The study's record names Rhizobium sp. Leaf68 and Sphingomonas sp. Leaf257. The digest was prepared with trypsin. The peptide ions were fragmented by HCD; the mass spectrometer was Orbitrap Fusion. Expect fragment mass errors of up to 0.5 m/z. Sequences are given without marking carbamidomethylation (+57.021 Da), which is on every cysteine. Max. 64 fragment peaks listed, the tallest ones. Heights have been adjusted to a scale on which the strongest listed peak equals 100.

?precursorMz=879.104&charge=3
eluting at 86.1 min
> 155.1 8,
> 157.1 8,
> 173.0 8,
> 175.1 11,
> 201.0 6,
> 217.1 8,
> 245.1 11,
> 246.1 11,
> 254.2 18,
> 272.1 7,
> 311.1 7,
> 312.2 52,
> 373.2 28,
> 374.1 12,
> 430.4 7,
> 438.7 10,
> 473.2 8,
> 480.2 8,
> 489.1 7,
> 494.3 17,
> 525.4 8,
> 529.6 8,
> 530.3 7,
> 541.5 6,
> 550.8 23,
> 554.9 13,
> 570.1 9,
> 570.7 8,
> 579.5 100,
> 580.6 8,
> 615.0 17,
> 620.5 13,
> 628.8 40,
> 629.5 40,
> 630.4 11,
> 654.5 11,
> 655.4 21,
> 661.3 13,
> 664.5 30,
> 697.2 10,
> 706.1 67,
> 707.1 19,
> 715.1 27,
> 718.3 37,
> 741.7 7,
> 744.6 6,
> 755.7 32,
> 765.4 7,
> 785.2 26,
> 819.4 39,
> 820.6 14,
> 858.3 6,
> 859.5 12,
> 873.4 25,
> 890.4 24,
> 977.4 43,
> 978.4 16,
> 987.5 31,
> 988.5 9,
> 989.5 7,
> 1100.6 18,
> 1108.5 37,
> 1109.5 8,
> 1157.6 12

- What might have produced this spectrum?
    RPYIVDDQLGVATVMSATGSFDHR (99%)

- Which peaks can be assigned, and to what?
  [(175.1, "y1"), (312.2, "y2"), (661.3, "y5"), (718.3, "y6"), (819.4, "y7"), (890.4, "y8"), (977.4, "y9"), (1108.5, "y10"), (554.9, "y10²⁺"), (254.2, "b2"), (530.3, "b4"), (629.5, "b5"), (744.6, "b6"), (859.5, "b7"), (430.4, "b7²⁺"), (987.5, "b8"), (494.3, "b8²⁺"), (1100.6, "b9"), (550.8, "b9²⁺"), (1157.6, "b10"), (579.5, "b10²⁺"), (628.8, "b11²⁺"), (664.5, "b12²⁺"), (715.1, "b13²⁺"), (706.1, "b13-H2O²⁺"), (755.7, "b14-H2O²⁺"), (157.1, "y1-H2O or y2²⁺"), (630.4, "b5+i"), (978.4, "y9+i"), (988.5, "b8+i"), (1109.5, "y10+i")]

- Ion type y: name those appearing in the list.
  y1, y2, y5, y6, y7, y8, y9 and y10.